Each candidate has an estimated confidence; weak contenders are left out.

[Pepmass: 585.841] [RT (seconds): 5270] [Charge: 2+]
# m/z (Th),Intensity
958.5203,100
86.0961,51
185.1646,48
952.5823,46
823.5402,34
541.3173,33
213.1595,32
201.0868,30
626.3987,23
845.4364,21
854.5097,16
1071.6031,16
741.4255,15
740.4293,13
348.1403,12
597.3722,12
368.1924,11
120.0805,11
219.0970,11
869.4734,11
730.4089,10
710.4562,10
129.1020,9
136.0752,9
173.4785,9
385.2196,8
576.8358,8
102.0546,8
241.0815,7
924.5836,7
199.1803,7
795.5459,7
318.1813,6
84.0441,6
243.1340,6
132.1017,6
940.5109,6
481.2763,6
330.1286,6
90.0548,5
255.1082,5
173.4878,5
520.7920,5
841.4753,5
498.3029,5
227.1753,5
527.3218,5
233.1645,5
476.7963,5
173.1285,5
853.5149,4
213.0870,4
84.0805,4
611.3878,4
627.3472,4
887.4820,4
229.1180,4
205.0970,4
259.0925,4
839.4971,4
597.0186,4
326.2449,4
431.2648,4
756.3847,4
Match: VLLDRLLEEA 99%
Matched intensity: 72%; Organism: Homo sapiens; Precursor neutral mass: 1169.667 Da; Order not shown by the fragments: none
Peak labels:
84.0441	imm(E-H2O)
86.0961	imm(L/I)
90.0548	y1
102.0546	imm(E)
185.1646	a2
199.1803	int(LL-CO)
201.0868	y2-H2O
213.1595	b2
219.0970	y2
227.1753	int(LL)
229.1180	int(LD)
241.0815	int(EE-H2O)
243.1340	int(LE)
259.0925	int(EE)
326.2449	b3
330.1286	y3-H2O
348.1403	y3
385.2196	int(LDR)
476.7963	b8++
498.3029	int(LLDR)
541.3173	b9++
576.8358	precursor-H2O++
597.3722	b5
710.4562	b6
730.4089	y6
795.5459	a7
823.5402	b7
845.4364	y7
924.5836	a8
940.5109	y8-H2O
952.5823	b8
958.5203	y8
1071.6031	y9

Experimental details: Sample species: Homo sapiens. The sample: run type: fraction series; strain: SK-N-MC expressing HLA-A*02:01; material: cells; health: Ewing sarcoma; treatment: interferon gamma; dose: 100 IU/mL; time: 24 h; extract: HLA class I peptides (bb7.2 immunoprecipitation); fraction: 2. Data were acquired on peptides that had not been treated with a protease. Acquired on Orbitrap Fusion with HCD.